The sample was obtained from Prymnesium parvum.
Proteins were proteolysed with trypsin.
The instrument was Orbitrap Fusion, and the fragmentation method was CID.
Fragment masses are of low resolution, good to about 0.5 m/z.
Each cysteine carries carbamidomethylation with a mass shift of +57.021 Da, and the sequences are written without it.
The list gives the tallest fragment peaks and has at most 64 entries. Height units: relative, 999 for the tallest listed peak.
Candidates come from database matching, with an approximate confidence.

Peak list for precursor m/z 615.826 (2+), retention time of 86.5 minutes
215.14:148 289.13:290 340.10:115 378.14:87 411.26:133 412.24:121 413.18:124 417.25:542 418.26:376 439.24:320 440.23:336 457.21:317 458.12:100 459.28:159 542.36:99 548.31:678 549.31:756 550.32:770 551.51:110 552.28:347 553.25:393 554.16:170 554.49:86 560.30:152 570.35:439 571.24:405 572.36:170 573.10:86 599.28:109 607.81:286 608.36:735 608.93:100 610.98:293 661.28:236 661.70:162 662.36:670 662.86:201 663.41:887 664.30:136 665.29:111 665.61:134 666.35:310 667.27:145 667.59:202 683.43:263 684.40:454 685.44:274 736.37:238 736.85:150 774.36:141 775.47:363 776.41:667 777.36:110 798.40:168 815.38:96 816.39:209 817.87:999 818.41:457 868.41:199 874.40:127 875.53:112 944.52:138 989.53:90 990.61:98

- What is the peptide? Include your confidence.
  ELDVLLMQNR
Match probability: 99%
Other possibilities: none in contention

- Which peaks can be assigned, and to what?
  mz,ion
215.14,a(2)
289.13,y(2)
340.10,b(3)-18
417.25,y(3)
439.24,b(4)-18
457.21,b(4)
458.12,b(4) iso1
542.36,a(5) or y(9)-18^2+
548.31,y(4)
552.28,b(5)-18
570.35,b(5)
661.28,y(5)
683.43,b(6)
774.36,y(6)

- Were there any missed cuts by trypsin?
  Zero missed sites.